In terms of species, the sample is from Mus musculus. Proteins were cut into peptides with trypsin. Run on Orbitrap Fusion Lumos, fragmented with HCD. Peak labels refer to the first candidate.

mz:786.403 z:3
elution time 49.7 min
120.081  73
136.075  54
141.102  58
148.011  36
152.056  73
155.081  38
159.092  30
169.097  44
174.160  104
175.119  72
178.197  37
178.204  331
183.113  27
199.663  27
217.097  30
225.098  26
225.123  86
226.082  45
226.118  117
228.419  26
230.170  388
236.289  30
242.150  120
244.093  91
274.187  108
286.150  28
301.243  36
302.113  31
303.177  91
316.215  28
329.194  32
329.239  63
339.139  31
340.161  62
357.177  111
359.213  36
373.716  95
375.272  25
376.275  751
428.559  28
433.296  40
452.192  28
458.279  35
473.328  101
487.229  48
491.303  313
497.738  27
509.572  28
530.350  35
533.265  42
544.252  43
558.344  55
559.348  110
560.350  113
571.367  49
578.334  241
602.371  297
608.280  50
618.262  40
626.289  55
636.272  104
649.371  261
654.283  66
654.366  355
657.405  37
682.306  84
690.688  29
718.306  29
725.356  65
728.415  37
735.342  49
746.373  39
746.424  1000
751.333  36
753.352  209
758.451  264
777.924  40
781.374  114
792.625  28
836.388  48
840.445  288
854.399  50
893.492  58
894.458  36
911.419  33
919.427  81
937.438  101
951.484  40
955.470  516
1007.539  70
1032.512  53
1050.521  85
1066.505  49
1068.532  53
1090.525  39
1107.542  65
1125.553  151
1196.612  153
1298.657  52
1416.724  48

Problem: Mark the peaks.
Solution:
| m/z | ion |
|---|---|
| 120.081 | imm. F |
| 230.170 | intact tag |
| 339.139 | int. NSH |
| 340.161 | int. PQN |
| 373.716 | y5^2 |
| 376.275 | y1 |
| 487.229 | int. PQNF |
| 491.303 | y2 |
| 578.334 | y3 |
| 626.289 | a6 |
| 636.272 | b6-H2O |
| 649.371 | y4 |
| 654.283 | b6 |
| 725.356 | a7 |
| 728.415 | y5-H2O |
| 735.342 | b7-H2O |
| 746.424 | y5 |
| 753.352 | b7 |
| 836.388 | b8-H2O |
| 854.399 | b8 |
| 893.492 | y6 |
| 937.438 | b9-H2O |
| 1007.539 | y7 |
| 1050.521 | b10-H2O |
| 1068.532 | b10 |
| 1107.542 | b11-H2O |
| 1125.553 | b11 |

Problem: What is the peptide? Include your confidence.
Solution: ESVNSHVTTLGPQNFPASDK(+229.16), very high, 99%